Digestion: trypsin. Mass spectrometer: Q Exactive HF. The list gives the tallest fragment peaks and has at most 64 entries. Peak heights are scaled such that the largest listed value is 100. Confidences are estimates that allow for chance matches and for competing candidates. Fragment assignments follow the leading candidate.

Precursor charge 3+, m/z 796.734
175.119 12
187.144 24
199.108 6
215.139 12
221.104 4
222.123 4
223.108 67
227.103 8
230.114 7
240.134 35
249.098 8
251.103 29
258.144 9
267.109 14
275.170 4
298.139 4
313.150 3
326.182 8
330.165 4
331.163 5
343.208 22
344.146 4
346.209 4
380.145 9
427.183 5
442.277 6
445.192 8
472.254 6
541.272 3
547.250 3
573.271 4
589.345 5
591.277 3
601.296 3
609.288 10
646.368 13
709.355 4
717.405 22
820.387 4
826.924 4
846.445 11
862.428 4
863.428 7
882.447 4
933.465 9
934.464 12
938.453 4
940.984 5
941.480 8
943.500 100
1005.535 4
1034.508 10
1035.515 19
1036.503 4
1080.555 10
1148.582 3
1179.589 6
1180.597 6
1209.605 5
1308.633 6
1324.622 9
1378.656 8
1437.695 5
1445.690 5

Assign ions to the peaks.
y9 943.500
a2 223.108
int EK-18 240.134
b2 251.103
y3 343.208
y7 717.405
int EH 267.109
y6 646.368
y1 175.119
y8 846.445
y10 1080.555
b5 609.288
b3 380.145
b8-18 933.465
y12 1324.622
int EK 258.144
int EH-18 249.098
y17(2+) isotope 941.480
int PE 227.103
y3-17 326.182
int TQ 230.114
y4 442.277
b10 isotope 1180.597
int PE-28 199.108
y9(2+) 472.254
b10 1179.589
b11 1308.633
y17(2+) 940.984
y11 1209.605
int TQT 331.163
y5 589.345
b12 1445.690
int PEA 298.139
b7-18 820.387
int TQT-18 313.150
b5-18 591.277
int PEAGFV 601.296

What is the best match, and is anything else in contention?
SYEKTQTLLDEHPEAGFVPAR
Confidence: almost certain, 99%
Close rivals: none
Apparently also in the isolation window: TLDDLTADSATAAAAGK/2 at m/z 796.39, with b2 215.139, y3 275.170, b3 330.165, y4 346.209, b4 445.192, y10 862.428, y12 1034.508